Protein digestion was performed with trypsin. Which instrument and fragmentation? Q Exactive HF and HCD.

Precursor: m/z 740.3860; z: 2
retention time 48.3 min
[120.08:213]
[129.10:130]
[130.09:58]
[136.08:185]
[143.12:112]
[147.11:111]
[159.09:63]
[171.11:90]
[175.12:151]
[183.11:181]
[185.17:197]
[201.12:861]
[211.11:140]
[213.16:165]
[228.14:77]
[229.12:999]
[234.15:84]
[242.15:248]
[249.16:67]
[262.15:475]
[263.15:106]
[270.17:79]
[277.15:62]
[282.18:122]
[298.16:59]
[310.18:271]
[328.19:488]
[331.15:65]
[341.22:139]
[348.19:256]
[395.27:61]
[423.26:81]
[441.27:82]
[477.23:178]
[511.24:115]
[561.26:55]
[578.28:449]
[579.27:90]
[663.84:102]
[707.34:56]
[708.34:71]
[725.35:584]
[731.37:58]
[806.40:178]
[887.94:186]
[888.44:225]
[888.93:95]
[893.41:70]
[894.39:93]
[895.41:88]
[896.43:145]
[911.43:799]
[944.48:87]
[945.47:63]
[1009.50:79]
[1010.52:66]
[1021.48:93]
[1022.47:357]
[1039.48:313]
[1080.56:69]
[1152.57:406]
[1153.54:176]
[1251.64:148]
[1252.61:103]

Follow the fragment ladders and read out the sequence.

Precursor: m/z 740.3860; charge: 2+; neutral mass: 1478.757 Da.

Stepping through the y ions from the C-terminus, beginning from water plus a proton (19.018):
y1 147.11: +128.09 = K
y2 234.15: +87.04 = S
y3 348.19: +114.04 = N
y4 477.23: +129.04 = E
y5 578.28: +101.05 = T
y6 725.35: +147.07 = F
y7 911.43: +186.08 = W
y8 1039.48: +128.05 = Q
y9 1152.57: +113.09 = L/I
y10 1251.64: +99.07 = V
How far from the last y ion to MH+? 228.12 = a gap that could be D + L/I, or E + V

b ladder (N-terminus first), start = proton (1.007):
b2 229.12: +228.11 = a gap that could be D + L/I, or E + V, or M + P
b3 328.19: +99.07 = V
b4 441.27: +113.08 = L/I

Reading, N- to C-terminus: {228.11}VLQWFTENSK (unresolved stretches are given as masses). Read L as L or I.

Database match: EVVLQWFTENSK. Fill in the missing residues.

- EV: calculated 228.111, observed 228.11
Peptide mass: 1478.741 Da (calculated).

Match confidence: confident
Matched peaks:
m/z 147.11: y1+ +K
m/z 234.15: y2+ +S
m/z 348.19: y3+ +N
m/z 477.23: y4+ +E
m/z 578.28: y5+ +T
m/z 725.35: y6+ +F
m/z 911.43: y7+ +W
m/z 1039.48: y8+ +Q
m/z 1152.57: y9+ +L
m/z 1251.64: y10+ +V
m/z 229.12: b2+ +EV
m/z 328.19: b3+ +V
m/z 441.27: b4+ +L
m/z 129.10: y1-H2O+
m/z 130.09: y1-NH3+
m/z 561.26: y5-NH3+
m/z 707.34: y6-H2O+
m/z 894.39: y7-NH3+
m/z 1021.48: y8-H2O+
m/z 1022.47: y8-NH3+
m/z 511.24: y8-H2O++
m/z 211.11: b2-H2O+
m/z 310.18: b3-H2O+
m/z 423.26: b4-H2O+
m/z 201.12: a2+
m/z 731.37: precursor-H2O++
m/z 185.17: VL-CO internal
m/z 213.16: VL internal
m/z 242.15: LQ internal
m/z 341.22: VLQ internal
m/z 120.08: imm(F)
m/z 159.09: imm(W)